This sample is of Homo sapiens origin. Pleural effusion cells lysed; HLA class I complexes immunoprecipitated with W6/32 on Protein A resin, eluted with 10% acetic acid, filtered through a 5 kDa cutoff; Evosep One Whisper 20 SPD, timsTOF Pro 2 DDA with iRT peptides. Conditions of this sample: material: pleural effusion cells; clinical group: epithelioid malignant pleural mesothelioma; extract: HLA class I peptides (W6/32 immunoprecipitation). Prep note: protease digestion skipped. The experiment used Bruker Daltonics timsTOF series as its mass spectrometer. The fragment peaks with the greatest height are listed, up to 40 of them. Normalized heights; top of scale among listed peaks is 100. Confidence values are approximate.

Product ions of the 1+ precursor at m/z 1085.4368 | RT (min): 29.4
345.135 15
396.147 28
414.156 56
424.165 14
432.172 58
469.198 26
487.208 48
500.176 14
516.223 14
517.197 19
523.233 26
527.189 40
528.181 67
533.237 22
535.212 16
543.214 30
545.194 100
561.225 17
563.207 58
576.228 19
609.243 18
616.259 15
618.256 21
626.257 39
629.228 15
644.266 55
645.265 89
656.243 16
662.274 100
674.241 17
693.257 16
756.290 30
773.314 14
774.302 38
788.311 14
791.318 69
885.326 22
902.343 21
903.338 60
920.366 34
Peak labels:
- 345.135: b3
- 414.156: b4-H2O
- 424.165: y3
- 432.172: b4
- 523.233: y4
- 535.212: a5
- 545.194: b5-H2O
- 563.207: b5
- 644.266: b6-H2O
- 662.274: b6
- 773.314: b7-H2O
- 774.302: b7-NH3
- 791.318: b7
- 902.343: b8-H2O
- 903.338: b8-NH3
- 920.366: b8
Peptide: ETNSMVEEF
Reliability: high
PTMs: none; Calculated monoisotopic mass: 1084.4383 Da; Precursor mass error: -8.1 ppm; Backbone bonds with an ion: 6 of 8; Protein match: Exosome complex exonuclease RRP44 (DIS3, Q9Y2L1); Position in protein: 658-666; Species: Homo sapiens; Residues whose order the peaks leave open: E1-N3